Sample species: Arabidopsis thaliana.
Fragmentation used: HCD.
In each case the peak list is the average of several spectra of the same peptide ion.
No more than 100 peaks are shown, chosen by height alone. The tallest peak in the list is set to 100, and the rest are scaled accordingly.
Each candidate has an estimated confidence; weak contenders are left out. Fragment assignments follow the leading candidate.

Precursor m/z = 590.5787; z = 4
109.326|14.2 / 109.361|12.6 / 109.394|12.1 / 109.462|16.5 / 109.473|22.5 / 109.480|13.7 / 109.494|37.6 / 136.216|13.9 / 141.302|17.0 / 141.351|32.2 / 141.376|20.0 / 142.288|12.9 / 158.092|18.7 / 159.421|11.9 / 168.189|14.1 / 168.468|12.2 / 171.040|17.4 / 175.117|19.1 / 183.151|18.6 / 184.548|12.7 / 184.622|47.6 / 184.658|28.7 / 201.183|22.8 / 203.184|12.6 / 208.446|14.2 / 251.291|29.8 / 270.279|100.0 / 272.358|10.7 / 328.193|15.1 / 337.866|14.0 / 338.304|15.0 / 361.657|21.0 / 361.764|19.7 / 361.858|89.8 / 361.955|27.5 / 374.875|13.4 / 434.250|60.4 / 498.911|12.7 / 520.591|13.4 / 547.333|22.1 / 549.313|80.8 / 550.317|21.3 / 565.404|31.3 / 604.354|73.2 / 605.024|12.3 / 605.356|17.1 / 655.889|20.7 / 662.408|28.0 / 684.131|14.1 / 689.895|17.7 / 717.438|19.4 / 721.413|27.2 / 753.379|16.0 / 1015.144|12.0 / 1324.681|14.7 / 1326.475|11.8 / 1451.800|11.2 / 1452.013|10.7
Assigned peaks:
175.117 y1 +R
549.313 y5
434.250 b1 +[iTRAQ8plex]-E
547.333 b2 +L
604.354 b3 +G
717.438 b4 +L
158.092 y1-NH3
328.193 y3-NH3
550.317 y5 M+1
605.356 b3 M+1
Candidates, best first:
1) [iTRAQ8plex]-ELGLPIRPEC[Carbamidomethyl]PMIGFIGR 90%
Modified residues: an iTRAQ 8-plex tag on the N-terminus and carbamidomethylation on C10
Theoretical neutral mass: 2358.2859 Da
Protein match: Starch synthase 1, chloroplastic/amyloplastic (SS1, Q9FNF2)
Residues: 449-466
Species: Arabidopsis thaliana
Residues the ladder does not order: P5-I13, G14-G17